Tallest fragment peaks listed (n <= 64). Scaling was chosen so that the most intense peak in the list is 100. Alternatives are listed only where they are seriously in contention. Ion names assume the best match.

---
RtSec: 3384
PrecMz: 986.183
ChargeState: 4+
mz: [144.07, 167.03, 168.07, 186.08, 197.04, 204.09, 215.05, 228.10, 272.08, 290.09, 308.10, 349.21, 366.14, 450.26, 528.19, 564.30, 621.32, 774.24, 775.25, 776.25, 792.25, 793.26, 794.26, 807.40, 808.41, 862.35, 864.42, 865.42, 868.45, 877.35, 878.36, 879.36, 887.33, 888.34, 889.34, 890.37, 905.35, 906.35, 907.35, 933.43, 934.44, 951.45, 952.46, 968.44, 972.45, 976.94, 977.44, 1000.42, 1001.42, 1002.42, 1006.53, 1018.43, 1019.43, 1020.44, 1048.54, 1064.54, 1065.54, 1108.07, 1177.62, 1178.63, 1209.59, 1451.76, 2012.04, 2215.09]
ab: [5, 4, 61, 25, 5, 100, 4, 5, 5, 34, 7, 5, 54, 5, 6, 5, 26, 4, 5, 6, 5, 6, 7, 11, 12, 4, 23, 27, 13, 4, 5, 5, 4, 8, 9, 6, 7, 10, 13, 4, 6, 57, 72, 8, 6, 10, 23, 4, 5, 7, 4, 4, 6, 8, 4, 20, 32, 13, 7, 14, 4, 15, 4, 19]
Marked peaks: none
Peptide: no peptide assigned
Observed mass: 3940.703 Da

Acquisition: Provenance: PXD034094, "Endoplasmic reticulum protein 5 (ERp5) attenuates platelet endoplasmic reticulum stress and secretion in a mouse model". The sample was prepared from Mus musculus. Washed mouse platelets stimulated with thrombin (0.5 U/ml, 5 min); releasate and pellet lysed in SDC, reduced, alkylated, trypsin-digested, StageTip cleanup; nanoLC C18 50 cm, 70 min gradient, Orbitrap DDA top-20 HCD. The sample: genotype: wild type; material: platelet releasate; treatment: thrombin 0.5 U/ml; time: 5 min; sex: male. The enzyme used for digestion was trypsin. Instrument and fragmentation method: Q Exactive HF, HCD.